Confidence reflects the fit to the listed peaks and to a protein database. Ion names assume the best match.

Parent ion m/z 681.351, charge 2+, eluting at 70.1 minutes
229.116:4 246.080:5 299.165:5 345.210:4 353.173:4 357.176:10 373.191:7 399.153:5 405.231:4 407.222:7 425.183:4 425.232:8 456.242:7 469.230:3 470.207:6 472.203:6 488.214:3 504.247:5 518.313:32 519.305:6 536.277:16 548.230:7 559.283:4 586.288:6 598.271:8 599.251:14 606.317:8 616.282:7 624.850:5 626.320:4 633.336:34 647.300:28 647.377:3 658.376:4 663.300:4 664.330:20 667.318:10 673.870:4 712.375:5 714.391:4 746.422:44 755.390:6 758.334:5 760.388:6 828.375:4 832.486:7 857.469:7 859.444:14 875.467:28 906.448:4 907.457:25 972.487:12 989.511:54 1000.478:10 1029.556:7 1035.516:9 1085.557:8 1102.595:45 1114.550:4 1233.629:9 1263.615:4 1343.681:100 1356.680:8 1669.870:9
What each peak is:
y3	405.231
y4	518.313
y5	633.336
y6	746.422
y7	875.467
y8	989.511
y9	1102.595
y10	1233.629
b3	373.191
b5	616.282
y7-H2O	857.469
y8-NH3	972.487
y9-NH3	1085.557
b4-H2O	469.230
b4-NH3	470.207
b5-H2O	598.271
b5-NH3	599.251
LNE internal	357.176
NELD internal	472.203
Peptide call: QMLNELDIVMR, 0.99
Mods: none
Intensity explained: 45%
Residues the ladder does not order: V9-R11

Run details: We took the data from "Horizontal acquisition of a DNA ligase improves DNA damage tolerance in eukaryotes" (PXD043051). This one is from Adineta vaga. The sample: material: whole animal soluble protein extract. The protease here was trypsin. MS instrument: timsTOF Pro.